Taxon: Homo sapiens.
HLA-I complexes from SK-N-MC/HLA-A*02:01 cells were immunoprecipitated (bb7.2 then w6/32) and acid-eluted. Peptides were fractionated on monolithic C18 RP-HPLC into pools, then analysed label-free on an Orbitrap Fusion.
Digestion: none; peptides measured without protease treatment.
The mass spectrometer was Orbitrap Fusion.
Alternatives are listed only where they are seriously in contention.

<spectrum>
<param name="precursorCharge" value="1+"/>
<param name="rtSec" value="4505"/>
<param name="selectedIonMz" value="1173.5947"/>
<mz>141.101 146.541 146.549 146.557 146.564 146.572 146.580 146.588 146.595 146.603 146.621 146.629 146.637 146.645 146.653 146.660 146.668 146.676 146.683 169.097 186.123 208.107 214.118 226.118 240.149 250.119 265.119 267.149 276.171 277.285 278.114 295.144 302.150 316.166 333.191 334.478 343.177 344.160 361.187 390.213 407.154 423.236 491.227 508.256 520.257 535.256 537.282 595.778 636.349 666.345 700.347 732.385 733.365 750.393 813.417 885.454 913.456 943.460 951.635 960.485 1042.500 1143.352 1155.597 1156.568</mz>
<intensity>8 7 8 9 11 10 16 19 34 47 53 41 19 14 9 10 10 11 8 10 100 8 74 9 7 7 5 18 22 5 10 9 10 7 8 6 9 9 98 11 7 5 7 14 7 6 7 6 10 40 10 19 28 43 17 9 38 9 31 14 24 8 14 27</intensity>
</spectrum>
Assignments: y5 666.345, y6 +F 813.417, y7 +F 960.485, b2 +NV 214.118, b3 +F 361.187, b4 +F 508.256, b5 +K 636.349, b6 +N 750.393, b7 +Y 913.456, b8 +E 1042.500, y7-NH3 943.460, b4-NH3 491.227, b6-H2O 732.385, b6-NH3 733.365, a2 186.123, a3 333.191, prec-NH3 1156.568, internal NY-CO 250.119, internal FF-CO 267.149, internal FK 276.171, internal NY 278.114, internal FF 295.144, internal FKN 390.213, internal NYE 407.154, internal FFK 423.236, internal FFKN 537.282
Peptide matches:
- NVFFKNYEI [high, 99%]
Theoretical neutral mass: 1172.5866 Da; Share of listed intensity explained: 56%; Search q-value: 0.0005; Protein: Actin-related protein 2/3 complex subunit 3 (ARPC3, O15145); Residues: 52-60